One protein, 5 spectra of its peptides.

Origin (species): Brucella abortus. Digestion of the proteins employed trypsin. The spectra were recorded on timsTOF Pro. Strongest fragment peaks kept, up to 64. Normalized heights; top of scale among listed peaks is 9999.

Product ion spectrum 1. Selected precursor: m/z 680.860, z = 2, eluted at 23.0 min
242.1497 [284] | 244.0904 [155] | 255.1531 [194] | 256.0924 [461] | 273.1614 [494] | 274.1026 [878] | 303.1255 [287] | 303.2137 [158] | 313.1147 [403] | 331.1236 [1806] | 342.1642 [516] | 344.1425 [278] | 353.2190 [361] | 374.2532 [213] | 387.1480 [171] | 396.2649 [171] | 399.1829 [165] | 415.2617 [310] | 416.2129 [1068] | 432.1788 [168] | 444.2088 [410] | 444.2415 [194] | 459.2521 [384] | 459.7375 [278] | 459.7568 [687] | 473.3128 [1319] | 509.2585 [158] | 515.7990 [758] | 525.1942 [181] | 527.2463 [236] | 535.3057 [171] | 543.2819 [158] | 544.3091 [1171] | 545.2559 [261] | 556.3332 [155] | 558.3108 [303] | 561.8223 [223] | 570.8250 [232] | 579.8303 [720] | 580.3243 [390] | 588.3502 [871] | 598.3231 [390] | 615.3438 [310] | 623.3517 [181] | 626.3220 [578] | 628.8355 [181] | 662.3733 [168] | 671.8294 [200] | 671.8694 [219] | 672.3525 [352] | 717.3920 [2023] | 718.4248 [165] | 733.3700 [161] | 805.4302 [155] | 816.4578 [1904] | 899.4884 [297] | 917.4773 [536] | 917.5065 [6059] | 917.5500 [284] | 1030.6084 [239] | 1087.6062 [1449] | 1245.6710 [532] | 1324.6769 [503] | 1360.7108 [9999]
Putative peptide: DSAGITVEDVAKR (very high)
Peak identities:
- AGI internal, 242.1497
- b(3)-H2O, 256.0924
- b(3), 274.1026
- y(2), 303.2137
- b(4)-H2O, 313.1147
- b(4), 331.1236
- VED internal, 344.1425
- y(3), 374.2532
- a(5), 416.2129
- b(5), 444.2088
- y(8)^2+, 459.2521
- y(4), 473.3128
- y(9)^2+, 515.7990
- b(6)-H2O, 527.2463
- y(10)-H2O^2+, 535.3057
- y(10)^2+, 544.3091
- b(6), 545.2559
- y(11)-H2O^2+, 570.8250
- y(11)^2+, 579.8303
- y(5), 588.3502
- y(12)^2+, 623.3517
- b(7)-H2O, 626.3220
- precursor-NH3^2+, 672.3525
- y(6), 717.3920
- y(7), 816.4578
- y(8)-H2O, 899.4884
- y(8), 917.5065
- y(9), 1030.6084
- y(10), 1087.6062
- y(12), 1245.6710
- precursor, 1360.7108

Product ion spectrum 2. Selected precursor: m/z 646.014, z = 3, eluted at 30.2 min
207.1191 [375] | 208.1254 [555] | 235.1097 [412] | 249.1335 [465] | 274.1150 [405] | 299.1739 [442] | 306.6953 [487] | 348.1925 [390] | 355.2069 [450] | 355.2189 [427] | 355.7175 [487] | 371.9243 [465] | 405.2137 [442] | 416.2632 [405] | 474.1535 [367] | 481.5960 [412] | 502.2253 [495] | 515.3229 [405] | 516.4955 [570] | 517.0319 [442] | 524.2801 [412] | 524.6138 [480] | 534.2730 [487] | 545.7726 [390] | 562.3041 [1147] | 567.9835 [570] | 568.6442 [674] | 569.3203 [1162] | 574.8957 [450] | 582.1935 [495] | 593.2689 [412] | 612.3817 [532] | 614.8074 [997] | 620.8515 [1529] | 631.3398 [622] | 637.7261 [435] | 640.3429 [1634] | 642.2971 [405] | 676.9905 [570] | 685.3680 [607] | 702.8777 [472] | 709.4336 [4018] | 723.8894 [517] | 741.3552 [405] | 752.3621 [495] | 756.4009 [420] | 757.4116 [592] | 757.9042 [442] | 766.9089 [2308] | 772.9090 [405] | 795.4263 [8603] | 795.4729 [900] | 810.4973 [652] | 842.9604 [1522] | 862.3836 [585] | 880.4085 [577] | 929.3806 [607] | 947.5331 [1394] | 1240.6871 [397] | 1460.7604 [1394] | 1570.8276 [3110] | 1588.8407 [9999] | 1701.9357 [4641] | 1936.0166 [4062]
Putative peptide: SFIGAGYHGVHTPPVIQR (very high)
Peak identities:
- b(2), 235.1097
- IGAG internal, 299.1739
- y(5)^2+, 306.6953
- b(3), 348.1925
- y(6)^2+, 355.2189
- b(4), 405.2137
- y(3), 416.2632
- y(4), 515.3229
- y(5), 612.3817
- y(11)^2+, 620.8515
- precursor-NH3^3+, 640.3429
- y(6), 709.4336
- y(14)-H2O^2+, 757.4116
- y(14)-NH3^2+, 757.9042
- y(7), 810.4973
- y(16)-NH3^2+, 842.9604
- y(8), 947.5331
- y(11), 1240.6871
- y(13), 1460.7604
- y(15)-H2O, 1570.8276
- y(15), 1588.8407
- y(16), 1701.9357
- precursor, 1936.0166

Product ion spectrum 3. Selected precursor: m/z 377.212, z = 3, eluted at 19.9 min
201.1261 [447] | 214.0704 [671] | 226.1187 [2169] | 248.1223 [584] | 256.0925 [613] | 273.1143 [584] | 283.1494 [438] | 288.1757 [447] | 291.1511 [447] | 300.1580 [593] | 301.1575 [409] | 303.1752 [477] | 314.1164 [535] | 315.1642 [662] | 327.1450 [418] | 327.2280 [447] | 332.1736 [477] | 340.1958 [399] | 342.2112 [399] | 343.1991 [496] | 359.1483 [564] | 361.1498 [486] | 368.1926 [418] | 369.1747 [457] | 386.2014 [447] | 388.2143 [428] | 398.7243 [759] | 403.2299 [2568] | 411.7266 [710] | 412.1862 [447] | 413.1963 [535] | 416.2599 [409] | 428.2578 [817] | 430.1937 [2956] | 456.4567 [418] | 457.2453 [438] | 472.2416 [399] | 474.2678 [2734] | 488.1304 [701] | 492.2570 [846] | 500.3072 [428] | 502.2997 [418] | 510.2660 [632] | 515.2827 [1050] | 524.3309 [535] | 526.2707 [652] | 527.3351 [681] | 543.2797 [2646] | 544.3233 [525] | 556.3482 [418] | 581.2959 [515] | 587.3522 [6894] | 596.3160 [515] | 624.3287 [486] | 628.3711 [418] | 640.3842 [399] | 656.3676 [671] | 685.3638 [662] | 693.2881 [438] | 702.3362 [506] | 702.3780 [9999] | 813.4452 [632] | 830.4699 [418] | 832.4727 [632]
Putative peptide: LADKDLALDR (very high)
Peak identities:
- y(2)-NH3, 273.1143
- b(3), 300.1580
- ADK internal, 315.1642
- y(3)-NH3, 386.2014
- y(3), 403.2299
- b(4), 428.2578
- ADKD internal, 430.1937
- y(4)-NH3, 457.2453
- DKDL internal, 472.2416
- y(4), 474.2678
- a(5), 515.2827
- b(5), 543.2797
- y(5), 587.3522
- a(6), 628.3711
- b(6), 656.3676
- y(6)-NH3, 685.3638
- y(6), 702.3780
- y(7)-NH3, 813.4452
- y(7), 830.4699

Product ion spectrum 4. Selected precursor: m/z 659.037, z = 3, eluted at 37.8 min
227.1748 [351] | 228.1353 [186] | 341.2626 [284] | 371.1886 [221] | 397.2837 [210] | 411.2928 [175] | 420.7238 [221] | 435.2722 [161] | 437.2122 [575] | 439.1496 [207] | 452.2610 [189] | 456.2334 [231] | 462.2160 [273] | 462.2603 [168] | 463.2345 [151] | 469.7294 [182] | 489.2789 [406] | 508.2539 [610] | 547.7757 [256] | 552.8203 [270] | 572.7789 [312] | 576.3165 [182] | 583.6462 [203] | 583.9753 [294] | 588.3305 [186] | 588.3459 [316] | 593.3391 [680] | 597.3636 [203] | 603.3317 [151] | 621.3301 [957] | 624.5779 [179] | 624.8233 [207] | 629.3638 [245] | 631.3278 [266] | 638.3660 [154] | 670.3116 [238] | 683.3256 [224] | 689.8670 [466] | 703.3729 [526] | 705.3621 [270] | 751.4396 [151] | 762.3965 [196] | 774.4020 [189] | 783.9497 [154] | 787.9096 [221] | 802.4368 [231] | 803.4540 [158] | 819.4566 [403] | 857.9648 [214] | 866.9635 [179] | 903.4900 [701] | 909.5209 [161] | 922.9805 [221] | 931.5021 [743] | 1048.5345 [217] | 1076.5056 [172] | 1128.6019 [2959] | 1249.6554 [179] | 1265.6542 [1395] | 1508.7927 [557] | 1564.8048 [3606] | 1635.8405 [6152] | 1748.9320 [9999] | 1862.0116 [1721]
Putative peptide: ILLAGELHPQTVDVVNTR (very high)
Peak identities:
- b(2), 227.1748
- b(4), 411.2928
- GELH internal, 437.2122
- y(4), 489.2789
- y(16)^3+, 583.6462
- y(16)^3+ isotope, 583.9753
- y(5), 588.3459
- b(6), 597.3636
- y(11)-NH3^2+, 624.8233
- y(12)^2+, 689.8670
- y(6), 703.3729
- y(14)-NH3^2+, 774.4020
- y(7), 802.4368
- y(8), 903.4900
- y(17)-NH3^2+, 922.9805
- y(17)^2+, 931.5021
- y(10), 1128.6019
- y(11), 1265.6542
- y(14), 1564.8048
- y(15), 1635.8405
- y(16), 1748.9320
- y(17), 1862.0116

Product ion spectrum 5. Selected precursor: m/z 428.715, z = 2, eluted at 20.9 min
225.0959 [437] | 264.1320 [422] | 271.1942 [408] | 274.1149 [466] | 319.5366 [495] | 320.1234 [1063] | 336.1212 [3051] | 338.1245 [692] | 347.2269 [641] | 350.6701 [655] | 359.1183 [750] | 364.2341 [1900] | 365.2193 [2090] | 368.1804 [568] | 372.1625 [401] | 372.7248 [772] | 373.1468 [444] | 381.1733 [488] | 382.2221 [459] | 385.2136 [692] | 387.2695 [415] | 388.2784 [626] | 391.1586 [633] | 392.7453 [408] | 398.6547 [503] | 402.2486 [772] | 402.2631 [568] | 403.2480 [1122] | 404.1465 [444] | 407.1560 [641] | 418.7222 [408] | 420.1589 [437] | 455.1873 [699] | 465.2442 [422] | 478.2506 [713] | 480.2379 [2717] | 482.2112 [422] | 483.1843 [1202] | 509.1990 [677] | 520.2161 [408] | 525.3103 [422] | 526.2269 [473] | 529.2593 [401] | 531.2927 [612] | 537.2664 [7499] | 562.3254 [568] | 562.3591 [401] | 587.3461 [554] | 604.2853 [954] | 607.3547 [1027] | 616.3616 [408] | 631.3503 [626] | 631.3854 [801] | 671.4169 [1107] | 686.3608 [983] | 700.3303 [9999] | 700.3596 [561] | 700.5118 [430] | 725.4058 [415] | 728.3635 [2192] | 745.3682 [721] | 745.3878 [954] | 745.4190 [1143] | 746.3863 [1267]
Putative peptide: GVYGDFAK (very high)
Peak identities:
- GDF internal, 320.1234
- YGD internal, 336.1212
- y(6)^2+, 350.6701
- y(3), 365.2193
- GDFA internal, 391.1586
- y(4), 480.2379
- YGDF internal, 483.1843
- y(5), 537.2664
- y(6), 700.3303

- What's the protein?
  Glycine dehydrogenase (decarboxylating) (gcvP, P62920).

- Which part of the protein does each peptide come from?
  SFIGAGYHGVHTPPVIQR (76-93), ILLAGELHPQTVDVVNTR (165-182), GVYGDFAK (212-219), LADKDLALDR (472-481), DSAGITVEDVAKR (795-807).

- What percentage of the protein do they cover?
  Residue count: 67 covered of 932 total (7%).